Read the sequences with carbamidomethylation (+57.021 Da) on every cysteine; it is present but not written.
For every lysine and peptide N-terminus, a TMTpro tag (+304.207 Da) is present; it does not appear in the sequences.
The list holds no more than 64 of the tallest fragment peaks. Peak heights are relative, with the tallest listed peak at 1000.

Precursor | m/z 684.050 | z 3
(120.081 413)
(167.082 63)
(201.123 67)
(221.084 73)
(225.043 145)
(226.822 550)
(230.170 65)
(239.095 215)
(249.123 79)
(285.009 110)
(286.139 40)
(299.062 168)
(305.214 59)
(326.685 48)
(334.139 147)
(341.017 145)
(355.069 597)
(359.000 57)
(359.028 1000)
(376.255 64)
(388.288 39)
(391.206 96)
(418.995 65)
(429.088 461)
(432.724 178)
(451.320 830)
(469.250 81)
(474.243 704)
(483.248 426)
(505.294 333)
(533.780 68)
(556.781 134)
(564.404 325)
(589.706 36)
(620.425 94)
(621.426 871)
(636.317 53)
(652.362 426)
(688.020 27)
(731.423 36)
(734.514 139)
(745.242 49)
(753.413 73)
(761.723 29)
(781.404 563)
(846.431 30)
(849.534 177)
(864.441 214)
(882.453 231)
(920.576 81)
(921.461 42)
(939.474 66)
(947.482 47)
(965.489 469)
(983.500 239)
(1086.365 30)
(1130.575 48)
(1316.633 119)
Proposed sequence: AEFETTFADLGLK, almost certain, 99%
Modified residues: only the fixed ones
Molecular formula: C82[13C]14H150N16[15N]4O28
Theoretical neutral mass: 2049.1280 Da
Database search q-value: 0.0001
Residues the ladder does not order: none
Fragment assignments:
(120.081 413) (Imm-F)
(167.082 63) (?)
(201.123 67) (?)
(221.084 73) (?)
(225.043 145) (?)
(226.822 550) (?)
(230.170 65) (?)
(239.095 215) (?)
(249.123 79) (int TF)
(285.009 110) (?)
(286.139 40) (int DLG)
(299.062 168) (?)
(305.214 59) (whole tag)
(326.685 48) (?)
(334.139 147) (int FAD)
(341.017 145) (?)
(355.069 597) (?)
(359.000 57) (?)
(359.028 1000) (?)
(376.255 64) (b1)
(388.288 39) (?)
(391.206 96) (?)
(418.995 65) (?)
(429.088 461) (?)
(432.724 178) (?)
(451.320 830) (y1)
(469.250 81) (?)
(474.243 704) (?)
(483.248 426) (?)
(505.294 333) (b2)
(533.780 68) (?)
(556.781 134) (?)
(564.404 325) (y2)
(589.706 36) (?)
(620.425 94) (?)
(621.426 871) (y3)
(636.317 53) (?)
(652.362 426) (b3)
(688.020 27) (?)
(731.423 36) (?)
(734.514 139) (y4)
(745.242 49) (?)
(753.413 73) (a4)
(761.723 29) (?)
(781.404 563) (b4)
(846.431 30) (?)
(849.534 177) (y5)
(864.441 214) (b5-H2O)
(882.453 231) (b5)
(920.576 81) (y6)
(921.461 42) (?)
(939.474 66) (?)
(947.482 47) (?)
(965.489 469) (b6-H2O)
(983.500 239) (b6)
(1086.365 30) (?)
(1130.575 48) (b7)
(1316.633 119) (b9)

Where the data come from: Digestion protease: trypsin. Analysis was carried out on Orbitrap Fusion Lumos.